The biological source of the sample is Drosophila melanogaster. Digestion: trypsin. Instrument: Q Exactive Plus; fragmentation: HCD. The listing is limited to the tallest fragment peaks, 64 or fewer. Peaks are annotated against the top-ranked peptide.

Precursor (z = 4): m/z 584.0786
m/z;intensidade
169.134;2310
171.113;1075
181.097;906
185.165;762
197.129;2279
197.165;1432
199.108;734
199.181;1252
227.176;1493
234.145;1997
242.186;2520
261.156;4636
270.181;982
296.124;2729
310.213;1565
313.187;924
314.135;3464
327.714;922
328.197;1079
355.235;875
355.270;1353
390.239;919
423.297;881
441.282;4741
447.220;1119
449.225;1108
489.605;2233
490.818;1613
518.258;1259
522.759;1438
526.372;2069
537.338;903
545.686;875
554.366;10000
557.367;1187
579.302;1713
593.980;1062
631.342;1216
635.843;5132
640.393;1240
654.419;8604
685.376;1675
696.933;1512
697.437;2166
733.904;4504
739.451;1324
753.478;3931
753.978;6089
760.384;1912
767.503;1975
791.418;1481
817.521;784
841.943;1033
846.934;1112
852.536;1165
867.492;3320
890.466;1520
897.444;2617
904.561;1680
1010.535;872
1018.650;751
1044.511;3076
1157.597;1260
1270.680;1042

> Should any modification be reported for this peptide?
No modification to report.

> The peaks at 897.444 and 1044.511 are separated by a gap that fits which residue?
Observed 147.067, residue mass 147.068, matched to phenylalanine (F).

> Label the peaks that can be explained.
ion	m/z
b5	554.366
y11(2+)	635.843
b4	441.282
y2	261.156
y13(2+)	733.904
internal-PTD	314.135
b8	867.492
y9	1044.511
internal-PTD-H2O	296.124
y8	897.444
internal-PV-CO	169.134
internal-PV	197.129
y13(3+)	489.605
a5	526.372
y7	760.384
y10(2+)	579.302
y12(2+)	685.376
internal-PVL	310.213
y16(2+)	890.466
internal-LI	227.176
y14(2+)	791.418
y9(2+)	522.759
y10	1157.597
y5	518.258
internal-LI-CO	199.181
y6	631.342
y4	447.220
y8(2+)	449.225
b3	328.197
internal-PT-CO	171.113
y16(3+)	593.980
y11	1270.680
y15(2+)	841.943
internal-AQL	313.187
internal-PT-H2O	181.097
b5-NH3	537.338
internal-PVLI	423.297
internal-QLI	355.235
internal-PT	199.108

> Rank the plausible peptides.
1. KAQLIPTDPVLIFHELAADNK (prob. 0.99)

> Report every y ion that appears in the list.
y2, y4, y5, y6, y7, y8, y9, y10, y11, y12, y13, y14, y15 and y16.